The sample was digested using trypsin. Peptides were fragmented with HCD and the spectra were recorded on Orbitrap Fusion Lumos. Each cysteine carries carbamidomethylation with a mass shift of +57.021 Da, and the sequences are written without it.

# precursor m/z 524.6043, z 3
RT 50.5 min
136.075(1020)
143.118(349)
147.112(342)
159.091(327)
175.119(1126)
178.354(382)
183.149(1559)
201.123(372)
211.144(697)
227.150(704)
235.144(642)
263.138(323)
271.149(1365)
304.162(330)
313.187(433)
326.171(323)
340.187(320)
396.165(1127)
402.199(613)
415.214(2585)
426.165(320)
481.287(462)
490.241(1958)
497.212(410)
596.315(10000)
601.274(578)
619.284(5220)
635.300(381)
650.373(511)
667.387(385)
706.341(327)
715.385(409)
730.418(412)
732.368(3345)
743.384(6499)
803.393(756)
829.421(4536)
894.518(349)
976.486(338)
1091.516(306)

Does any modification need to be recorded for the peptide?
No reportable modification.

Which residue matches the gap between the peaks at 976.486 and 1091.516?
It works out to 115.030, which fits aspartate (D) (residue mass 115.027).

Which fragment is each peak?
b5 (596.315) | b6 (743.384) | y4 (619.284) | y6 (829.421) | y5 (732.368) | y6(2+) (415.214) | y3 (490.241) | internal PL-CO (183.149) | b2 (271.149) | y1 (175.119) | internal PL (211.144) | y4-H2O (601.274) | b4 (481.287) | a6 (715.385) | y7 (976.486) | y2 (304.162) | imm(W) (159.091) | internal PLD (326.171) | internal PIE (340.187) | y8 (1091.516)

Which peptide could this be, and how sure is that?
RNPLDFPIEWER
Conf.: firm, 99%